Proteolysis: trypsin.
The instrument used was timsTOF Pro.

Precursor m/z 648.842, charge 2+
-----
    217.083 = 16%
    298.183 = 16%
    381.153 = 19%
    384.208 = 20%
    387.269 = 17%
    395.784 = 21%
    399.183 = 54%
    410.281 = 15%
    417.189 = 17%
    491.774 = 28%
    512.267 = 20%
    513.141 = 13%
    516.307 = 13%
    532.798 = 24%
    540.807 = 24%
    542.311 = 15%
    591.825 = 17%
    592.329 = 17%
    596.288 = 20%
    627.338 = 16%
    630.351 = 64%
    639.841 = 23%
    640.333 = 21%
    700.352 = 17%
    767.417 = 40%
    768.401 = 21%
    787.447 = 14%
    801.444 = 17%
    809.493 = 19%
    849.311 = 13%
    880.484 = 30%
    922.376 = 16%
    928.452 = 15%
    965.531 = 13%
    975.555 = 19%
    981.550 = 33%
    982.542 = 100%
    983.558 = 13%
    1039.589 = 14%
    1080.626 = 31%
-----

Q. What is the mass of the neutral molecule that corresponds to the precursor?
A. Computed: 1295.669 Da. Method: (m/z − 1.00728) × 2.

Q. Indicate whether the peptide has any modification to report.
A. No, none to report.

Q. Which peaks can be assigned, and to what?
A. 387.269 (y3+ +VLR) | 516.307 (y4+ +E) | 630.351 (y5+ +N) | 767.417 (y6+ +H) | 384.208 (y6++) | 880.484 (y7+ +I) | 981.550 (y8+ +T) | 1080.626 (y9+ +V) | 540.807 (y9++) | 217.083 (b2+ +DT) | 417.189 (b4+ +VT) | 399.183 (b4-H2O+) | 512.267 (b5-H2O+) | 639.841 (p-H2O++) | 640.333 (p-NH3++)

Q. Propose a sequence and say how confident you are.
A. DTVTIHNEVLR, almost certain